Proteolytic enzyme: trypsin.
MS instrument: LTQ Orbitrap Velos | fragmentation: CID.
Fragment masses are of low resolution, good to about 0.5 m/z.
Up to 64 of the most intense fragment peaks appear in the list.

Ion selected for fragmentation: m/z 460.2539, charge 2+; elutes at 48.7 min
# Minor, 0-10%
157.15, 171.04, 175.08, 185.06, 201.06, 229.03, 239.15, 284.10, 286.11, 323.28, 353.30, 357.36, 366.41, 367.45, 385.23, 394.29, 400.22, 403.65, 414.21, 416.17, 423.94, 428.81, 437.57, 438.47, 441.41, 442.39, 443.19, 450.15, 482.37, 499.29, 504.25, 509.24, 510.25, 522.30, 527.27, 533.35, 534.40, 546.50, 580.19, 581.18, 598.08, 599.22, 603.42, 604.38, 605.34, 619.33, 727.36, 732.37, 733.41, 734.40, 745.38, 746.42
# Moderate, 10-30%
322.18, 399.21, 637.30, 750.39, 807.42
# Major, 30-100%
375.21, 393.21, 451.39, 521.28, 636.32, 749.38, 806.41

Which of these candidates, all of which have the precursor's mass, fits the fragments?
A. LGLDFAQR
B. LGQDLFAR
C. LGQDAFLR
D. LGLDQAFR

It's D: LGLDQAFR. Matched b and y ions by option: 12 for A, 10 for B, 8 for C and 15 for D.

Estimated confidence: 99%
Identified fragments: 175.08: y1; 322.18: y2; 393.21: y3; 521.28: y4; 636.32: y5; 749.38: y6; 806.41: y7; 403.65: y7(2+); 171.04: b2; 284.10: b3; 399.21: b4; 527.27: b5; 745.38: b7; 504.25: y4-NH3; 619.33: y5-NH3; 509.24: b5-H2O; 510.25: b5-NH3; 581.18: b6-NH3; 727.36: b7-H2O; 375.21: y3-H2O or y6(2+); 451.39: precursor-H2O(2+); 394.29: y3 13C; 400.22: b4 13C; 522.30: y4 13C; 637.30: y5 13C; 746.42: b7 13C; 750.39: y6 13C; 807.42: y7 13C